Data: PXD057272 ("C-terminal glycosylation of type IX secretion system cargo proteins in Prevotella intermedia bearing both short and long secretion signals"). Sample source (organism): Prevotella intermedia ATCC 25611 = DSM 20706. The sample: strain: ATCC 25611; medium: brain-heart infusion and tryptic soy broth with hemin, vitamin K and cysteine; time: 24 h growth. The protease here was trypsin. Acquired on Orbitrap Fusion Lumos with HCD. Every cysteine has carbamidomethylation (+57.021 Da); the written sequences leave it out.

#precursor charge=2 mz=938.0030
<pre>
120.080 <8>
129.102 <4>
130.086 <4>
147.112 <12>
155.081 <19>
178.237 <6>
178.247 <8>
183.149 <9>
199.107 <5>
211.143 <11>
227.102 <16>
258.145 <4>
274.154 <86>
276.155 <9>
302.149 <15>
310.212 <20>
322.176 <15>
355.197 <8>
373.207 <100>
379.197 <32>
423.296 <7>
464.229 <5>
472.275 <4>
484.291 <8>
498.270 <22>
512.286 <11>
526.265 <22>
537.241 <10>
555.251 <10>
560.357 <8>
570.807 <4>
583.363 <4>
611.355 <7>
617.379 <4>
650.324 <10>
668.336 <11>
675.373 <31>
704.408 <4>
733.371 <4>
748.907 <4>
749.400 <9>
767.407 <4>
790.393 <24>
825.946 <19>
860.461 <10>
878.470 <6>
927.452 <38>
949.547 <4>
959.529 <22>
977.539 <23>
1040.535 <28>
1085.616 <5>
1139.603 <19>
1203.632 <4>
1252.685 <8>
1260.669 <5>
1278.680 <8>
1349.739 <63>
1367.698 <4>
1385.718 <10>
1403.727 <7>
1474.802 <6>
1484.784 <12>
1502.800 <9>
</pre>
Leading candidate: [Glu->pyro-Glu]-ELPGFPIVLHGSSSVPEK
Confidence in the match: 0.75
Other candidates: something else, probability 0.25
Measured neutral mass: 1873.991 Da
Assignments:
mz,ion
373.207,y3
1349.739,y13
927.452,y9
379.197,b4
675.373,y13^2
1040.535,y10
790.393,y8
526.265,b5
498.270,a5
310.212,internal-PIV
155.081,internal-PG
825.946,y16^2
1139.603,y11
227.102,internal-PE
322.176,b3
302.149,internal-PGF
147.112,y1
1484.784,b15-H2O
512.286,internal-PGFPI
211.143,internal-LP
1385.718,b14-H2O
1502.800,b15
183.149,internal-LP-CO
276.155,y2
355.197,y3-H2O
120.080,imm F
1252.685,y12
560.357,internal-PIVLH
1403.727,b14
611.355,internal-PGFPIV
423.296,internal-PIVL
1474.802,a15
199.107,internal-PE-CO
1085.616,b10
464.229,y9^2
258.145,y2-H2O
617.379,internal-PIVLHG
129.102,y1-H2O
472.275,y4
130.086,y1-NH3
733.371,y7
748.907,y14^2